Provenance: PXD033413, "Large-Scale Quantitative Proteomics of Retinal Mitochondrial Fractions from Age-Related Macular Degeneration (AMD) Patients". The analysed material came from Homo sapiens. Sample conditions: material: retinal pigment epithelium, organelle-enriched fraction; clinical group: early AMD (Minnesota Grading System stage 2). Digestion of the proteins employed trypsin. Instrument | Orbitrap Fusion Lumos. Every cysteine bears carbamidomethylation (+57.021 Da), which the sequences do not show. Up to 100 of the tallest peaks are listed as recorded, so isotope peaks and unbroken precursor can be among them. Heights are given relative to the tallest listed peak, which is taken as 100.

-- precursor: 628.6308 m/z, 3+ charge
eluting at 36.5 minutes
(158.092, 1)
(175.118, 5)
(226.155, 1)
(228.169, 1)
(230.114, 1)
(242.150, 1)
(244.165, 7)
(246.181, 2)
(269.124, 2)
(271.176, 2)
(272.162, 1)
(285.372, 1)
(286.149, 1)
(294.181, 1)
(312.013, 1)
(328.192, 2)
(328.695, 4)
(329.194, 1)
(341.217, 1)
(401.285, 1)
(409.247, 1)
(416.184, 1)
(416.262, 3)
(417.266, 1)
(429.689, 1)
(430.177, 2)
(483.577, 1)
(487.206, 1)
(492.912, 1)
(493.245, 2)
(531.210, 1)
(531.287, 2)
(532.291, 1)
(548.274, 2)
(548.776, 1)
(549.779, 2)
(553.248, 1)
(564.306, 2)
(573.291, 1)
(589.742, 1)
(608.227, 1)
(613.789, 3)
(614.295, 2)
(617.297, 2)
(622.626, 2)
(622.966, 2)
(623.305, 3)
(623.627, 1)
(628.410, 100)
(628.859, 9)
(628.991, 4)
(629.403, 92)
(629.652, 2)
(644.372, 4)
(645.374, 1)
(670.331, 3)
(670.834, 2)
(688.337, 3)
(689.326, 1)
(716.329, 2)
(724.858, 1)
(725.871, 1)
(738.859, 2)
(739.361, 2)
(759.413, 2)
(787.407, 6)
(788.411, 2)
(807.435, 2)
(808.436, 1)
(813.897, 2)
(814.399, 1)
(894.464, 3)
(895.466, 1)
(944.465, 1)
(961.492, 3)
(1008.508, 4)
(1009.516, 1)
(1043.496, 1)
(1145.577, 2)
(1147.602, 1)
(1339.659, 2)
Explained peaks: 175.12 is y1 +R, 416.26 is y3 +LQ, 531.29 is y4 +D, 644.37 is y5 +L, 807.44 is y6 +Y, 894.46 is y7 +S, 1008.51 is y8 +N, 1145.58 is y9 +H, 573.29 is y9^2+, 813.90 is y13^2+, 158.09 is y1-17, 286.15 is y2-17, 608.23 is b5-18, 429.69 is b7-18^2+, 430.18 is b7-17^2+, 487.21 is b8-17^2+, 230.11 is a2, 622.63 is p-18^3+, 622.97 is p-17^3+, 417.27 is y3 iso1, 532.29 is y4 iso1, 623.31 is p-17^3+ iso1, 645.37 is y5 iso1, 808.44 is y6 iso1, 814.40 is y13^2+ iso1, 895.47 is y7 iso1, 1009.52 is y8 iso1
Proposed peptide: QEACHLHNSYLDLQR
Estimated confidence: 0.99
Modified residues: only the fixed ones
Chemical formula: C79H122N26O26S
Bond coverage: 9 of 14
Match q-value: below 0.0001
Stretches of unproven order: Q1-E2, A3-L6, L13-Q14